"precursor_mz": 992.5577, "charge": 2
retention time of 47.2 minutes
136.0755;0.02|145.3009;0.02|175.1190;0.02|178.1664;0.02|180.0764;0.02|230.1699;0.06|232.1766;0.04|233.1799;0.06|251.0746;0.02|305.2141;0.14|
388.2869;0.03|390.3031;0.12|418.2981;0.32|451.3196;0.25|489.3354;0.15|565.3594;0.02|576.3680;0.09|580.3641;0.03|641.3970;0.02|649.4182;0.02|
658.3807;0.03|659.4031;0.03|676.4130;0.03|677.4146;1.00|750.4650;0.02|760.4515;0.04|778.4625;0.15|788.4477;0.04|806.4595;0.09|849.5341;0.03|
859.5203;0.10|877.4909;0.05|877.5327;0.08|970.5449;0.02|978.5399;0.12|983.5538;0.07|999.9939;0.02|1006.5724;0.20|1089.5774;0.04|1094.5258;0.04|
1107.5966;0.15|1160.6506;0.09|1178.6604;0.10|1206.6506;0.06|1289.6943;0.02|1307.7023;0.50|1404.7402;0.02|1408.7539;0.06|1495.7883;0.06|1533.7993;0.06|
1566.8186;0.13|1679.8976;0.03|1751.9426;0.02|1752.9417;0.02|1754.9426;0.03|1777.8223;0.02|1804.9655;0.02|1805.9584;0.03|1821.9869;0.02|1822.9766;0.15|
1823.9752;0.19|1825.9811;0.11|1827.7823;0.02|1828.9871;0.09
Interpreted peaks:
- y1, 451.3196
- y2, 580.3641
- y4, 806.4595
- y5, 877.4909
- y6, 978.5399
- y8, 1206.6506
- y10, 1408.7539
- y11, 1495.7883
- y12, 1566.8186
- b1, 418.2981
- b2, 489.3354
- b3, 576.3680
- b4, 677.4146
- b5, 778.4625
- b6, 877.5327
- b7, 1006.5724
- b9, 1178.6604
- b10, 1307.7023
- b12, 1533.7993
- y4-H2O, 788.4477
- y7-H2O, 1089.5774
- b4-H2O, 659.4031
- b5-H2O, 760.4515
- b6-H2O, 859.5203
- b9-H2O, 1160.6506
- b10-H2O, 1289.6943
- a1, 390.3031
- a4, 649.4182
- a5, 750.4650
- a6, 849.5341
- prec-H2O^2+, 983.5538
- cleaved tag, 305.2141
First choice: [TMTpro]-IASTTVETAEPEK[TMTpro] 0.99
Molecular formula: C74[13C]14H148N16[15N]4O30; Theoretical neutral mass: 1983.1021 Da; Mass error: -0.6 ppm; Cleavages seen: 12 of 12; Protein match: Rab GDP dissociation inhibitor alpha (Gdi1, P50396); Observed mass: 1983.101 Da

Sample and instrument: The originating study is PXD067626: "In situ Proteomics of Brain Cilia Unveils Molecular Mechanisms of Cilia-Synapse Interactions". Source organism: Mus musculus. Experimental condition: extract: streptavidin-enriched biotinylated proteins; fraction: fraction 3. The digesting enzyme was trypsin. Acquired with HCD fragmentation.